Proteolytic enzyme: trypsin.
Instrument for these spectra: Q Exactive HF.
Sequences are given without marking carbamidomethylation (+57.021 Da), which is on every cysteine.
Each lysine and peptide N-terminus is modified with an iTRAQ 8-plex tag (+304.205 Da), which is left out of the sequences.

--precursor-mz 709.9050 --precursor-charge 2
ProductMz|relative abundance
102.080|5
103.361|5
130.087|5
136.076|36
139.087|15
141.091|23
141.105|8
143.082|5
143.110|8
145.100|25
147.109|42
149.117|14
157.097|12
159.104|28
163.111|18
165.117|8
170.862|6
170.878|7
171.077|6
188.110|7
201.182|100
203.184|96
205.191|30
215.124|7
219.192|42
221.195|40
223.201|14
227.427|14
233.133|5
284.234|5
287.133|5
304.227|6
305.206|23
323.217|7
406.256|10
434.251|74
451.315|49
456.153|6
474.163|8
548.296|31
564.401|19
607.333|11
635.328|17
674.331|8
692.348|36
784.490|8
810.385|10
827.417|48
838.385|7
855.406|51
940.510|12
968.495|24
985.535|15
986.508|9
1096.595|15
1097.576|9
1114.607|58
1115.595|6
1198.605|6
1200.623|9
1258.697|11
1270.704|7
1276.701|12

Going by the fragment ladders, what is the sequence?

Given a precursor m/z of 709.9050 and a charge of 2+, the neutral mass equals 1417.795 Da.

The y ions, taken from the C-terminus, build up from water plus a proton (19.018):
y1 451.315: +432.297 = K(+304.21)
y2 564.401: +113.086 = L/I
y4 784.490: +220.089 = possibly G + Y
From the final y ion to the whole peptide (MH+): 634.31 = a stretch that the mass alone does not identify

b series | from N-terminus | start H+ (1.007):
b1 434.251: +433.244 = E with the terminal +304.21
b2 548.296: +114.045 = N
b3 635.328: +87.032 = S
b4 692.348: +57.020 = G
b5 855.406: +163.058 = Y
b6 968.495: +113.089 = L/I
The last b ion falls 432.30 short of MH+ minus water, which corresponds to K(+304.21)

The peptide assignment is ENSGYLK, for which the calculated mass is 1417.803 Da. These steps cannot tell L from I.

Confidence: 98%
Peaks accounted for: 136.076 -> Imm-Y | 406.256 -> a1 | 434.251 -> b1 | 451.315 -> y1 | 548.296 -> b2 | 564.401 -> y2 | 607.333 -> a3 | 635.328 -> b3 | 674.331 -> b4-H2O | 692.348 -> b4 | 784.490 -> y4 | 827.417 -> a5 | 838.385 -> b5-NH3 | 855.406 -> b5 | 968.495 -> b6